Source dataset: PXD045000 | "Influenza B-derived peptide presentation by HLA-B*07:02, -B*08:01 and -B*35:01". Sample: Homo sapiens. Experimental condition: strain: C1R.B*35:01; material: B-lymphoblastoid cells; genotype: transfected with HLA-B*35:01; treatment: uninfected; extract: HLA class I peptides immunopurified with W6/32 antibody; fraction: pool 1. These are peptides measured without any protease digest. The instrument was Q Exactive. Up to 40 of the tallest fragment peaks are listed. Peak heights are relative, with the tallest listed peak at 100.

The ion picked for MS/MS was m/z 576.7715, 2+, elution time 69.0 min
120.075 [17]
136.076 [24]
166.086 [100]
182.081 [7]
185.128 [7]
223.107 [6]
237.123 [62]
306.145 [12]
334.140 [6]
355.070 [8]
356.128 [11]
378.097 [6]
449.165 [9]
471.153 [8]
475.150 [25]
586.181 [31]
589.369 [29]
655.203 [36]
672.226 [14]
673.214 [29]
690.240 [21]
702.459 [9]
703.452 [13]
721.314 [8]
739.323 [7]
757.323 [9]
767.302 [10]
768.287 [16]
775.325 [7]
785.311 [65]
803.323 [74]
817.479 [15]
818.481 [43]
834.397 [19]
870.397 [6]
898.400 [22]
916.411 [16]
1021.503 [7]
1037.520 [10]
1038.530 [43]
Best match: QPM[Oxidation]DDSLIAF
Probability: 0.90
Modifications: oxidation on M3; Formula: C50H77N11O18S; Calculated monoisotopic mass: 1151.5169 Da; Precursor mass error: +10.0 ppm; Explained intensity: 58%; Bonds covered: 4 of 9; Protein: GON-4-like protein (GON4L, Q3T8J9); Residues: 484-493; Species: Homo sapiens
Peak identities: {"166.086": "y1+", "803.323": "b7+", "785.311": "b7-H2O+", "237.123": "y2+", "586.181": "b5-NH3+", "673.214": "b6-NH3+", "475.150": "internal PM[Oxidation]DD", "898.400": "b8-H2O+", "690.240": "b6+", "916.411": "b8+", "672.226": "b6-H2O+", "356.128": "b3-NH3+", "471.153": "b4-NH3+", "185.128": "internal IA", "775.325": "a7+", "739.323": "b7-CH4SO+", "378.097": "internal M[Oxidation]DD"}